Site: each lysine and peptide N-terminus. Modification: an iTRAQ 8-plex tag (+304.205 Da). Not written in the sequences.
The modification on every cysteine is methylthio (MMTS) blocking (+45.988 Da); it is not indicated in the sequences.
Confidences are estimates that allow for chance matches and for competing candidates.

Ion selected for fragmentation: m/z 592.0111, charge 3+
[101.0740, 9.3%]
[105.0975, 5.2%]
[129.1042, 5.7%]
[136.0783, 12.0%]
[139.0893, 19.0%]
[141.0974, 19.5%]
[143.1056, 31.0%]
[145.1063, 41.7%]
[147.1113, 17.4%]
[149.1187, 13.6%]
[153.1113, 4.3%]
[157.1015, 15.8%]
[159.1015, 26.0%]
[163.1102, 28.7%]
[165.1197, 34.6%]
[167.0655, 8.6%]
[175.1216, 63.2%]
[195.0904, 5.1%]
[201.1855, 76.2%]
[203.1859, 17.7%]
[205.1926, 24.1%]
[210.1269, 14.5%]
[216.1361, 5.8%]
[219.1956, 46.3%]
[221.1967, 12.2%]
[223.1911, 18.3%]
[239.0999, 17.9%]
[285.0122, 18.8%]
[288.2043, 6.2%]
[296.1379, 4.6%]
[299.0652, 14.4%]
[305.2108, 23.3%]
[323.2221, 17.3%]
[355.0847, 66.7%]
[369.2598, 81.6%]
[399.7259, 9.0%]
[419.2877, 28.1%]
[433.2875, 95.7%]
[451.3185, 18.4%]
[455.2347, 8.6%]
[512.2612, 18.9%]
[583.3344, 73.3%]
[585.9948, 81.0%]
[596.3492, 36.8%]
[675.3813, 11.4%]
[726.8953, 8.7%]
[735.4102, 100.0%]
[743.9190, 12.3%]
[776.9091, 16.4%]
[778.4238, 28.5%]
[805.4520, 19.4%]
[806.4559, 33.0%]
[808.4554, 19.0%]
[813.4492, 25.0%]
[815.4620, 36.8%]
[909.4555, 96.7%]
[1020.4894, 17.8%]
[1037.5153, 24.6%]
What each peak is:
175.12 y1+
288.20 y2+
583.33 y5+
909.46 y8+
455.23 y8++
1037.52 y9+
369.26 b1++
433.29 b2++
596.35 b5++
675.38 b7++
743.92 b8++
1020.49 y9-NH3+
735.41 b8-NH3++
296.14 internal-GTH
305.21 whole tag
Assignment: KQPNDGTHIR (near certain, 99%)
Mods: only the fixed ones | Formula: C62[13C]14H128N24[15N]2O22 | Mass error: +0.4 ppm | Bond coverage: 6 of 9 | Protein: phosphopyruvate hydratase (Lalb_Chr08g0235231, A0A6A4Q4P5) | Residues: 317-326 | Observed mass: 1773.011 Da | Residues the ladder does not order: P3-D5, G6-T7

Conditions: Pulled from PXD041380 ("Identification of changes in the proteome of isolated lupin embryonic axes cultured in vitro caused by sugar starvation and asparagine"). Species in the dataset: Lupinus albus and Lupinus mutabilis. Conditions of this sample: material: embryonic axes; time: 96 h in vitro culture; medium: Heller medium. enzyme=trypsin. Spectrometer: Q Exactive.